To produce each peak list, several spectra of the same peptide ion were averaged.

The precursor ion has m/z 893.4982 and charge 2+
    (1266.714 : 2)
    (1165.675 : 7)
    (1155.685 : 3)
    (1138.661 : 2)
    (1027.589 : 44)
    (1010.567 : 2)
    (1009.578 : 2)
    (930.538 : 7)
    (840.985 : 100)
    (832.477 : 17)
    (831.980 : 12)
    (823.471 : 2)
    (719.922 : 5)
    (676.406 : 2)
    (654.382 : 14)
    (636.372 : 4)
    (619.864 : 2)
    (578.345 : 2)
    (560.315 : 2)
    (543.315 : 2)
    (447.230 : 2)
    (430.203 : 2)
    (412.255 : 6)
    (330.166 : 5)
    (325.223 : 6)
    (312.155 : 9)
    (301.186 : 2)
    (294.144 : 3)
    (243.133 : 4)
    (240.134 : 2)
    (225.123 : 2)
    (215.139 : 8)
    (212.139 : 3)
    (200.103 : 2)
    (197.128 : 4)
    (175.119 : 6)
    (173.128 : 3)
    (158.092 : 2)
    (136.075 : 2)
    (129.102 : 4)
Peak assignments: 175.119 y1, 447.230 y4, 560.315 y5, 930.538 y9, 1027.589 y10, 1155.685 y11, 578.345 y11(2+), 243.133 b2, 330.166 b3, 158.092 y1-NH3, 430.203 y4-NH3, 1009.578 y10-H2O, 1010.567 y10-NH3, 1138.661 y11-NH3, 225.123 b2-H2O, 312.155 b3-H2O, 215.139 a2, 412.255 int. LINA
Top candidate: EISLM[Carbamidomethyl]KPGSLLINASR - 0.99
Modified residues: carbamidomethylation on M5
Chemical formula: C77H136N22O24S
Calculated monoisotopic mass: 1784.9819 Da
Bonds covered: 8 of 15

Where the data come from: The material is from Escherichia coli. The method of fragmentation was HCD.